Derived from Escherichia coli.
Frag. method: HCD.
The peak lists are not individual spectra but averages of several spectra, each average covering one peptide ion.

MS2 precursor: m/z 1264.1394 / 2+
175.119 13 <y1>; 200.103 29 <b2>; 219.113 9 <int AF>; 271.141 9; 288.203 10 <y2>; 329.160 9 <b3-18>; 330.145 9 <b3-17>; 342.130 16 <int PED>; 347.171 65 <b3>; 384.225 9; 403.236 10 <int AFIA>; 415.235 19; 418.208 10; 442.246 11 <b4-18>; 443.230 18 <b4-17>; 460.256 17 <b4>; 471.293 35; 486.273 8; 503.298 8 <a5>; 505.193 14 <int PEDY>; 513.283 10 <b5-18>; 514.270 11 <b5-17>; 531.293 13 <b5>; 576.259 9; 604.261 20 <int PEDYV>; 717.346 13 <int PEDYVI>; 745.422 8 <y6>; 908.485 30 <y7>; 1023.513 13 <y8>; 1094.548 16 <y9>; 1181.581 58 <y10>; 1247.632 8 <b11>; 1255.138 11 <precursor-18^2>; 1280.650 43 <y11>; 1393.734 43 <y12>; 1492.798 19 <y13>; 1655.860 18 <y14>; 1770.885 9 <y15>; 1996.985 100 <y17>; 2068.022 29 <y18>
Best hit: QAFIAPEDYVIVSADYSQIELR [99%]
Chemical formula: C115H175N27O37 | Cleavages seen: 16 of 21 | Protein match: DNA polymerase I (polA, P00582) | Residues: 691-712 | Taxon: Escherichia coli | Order taken from the database: Q1-A2, P6-E7, S17-E20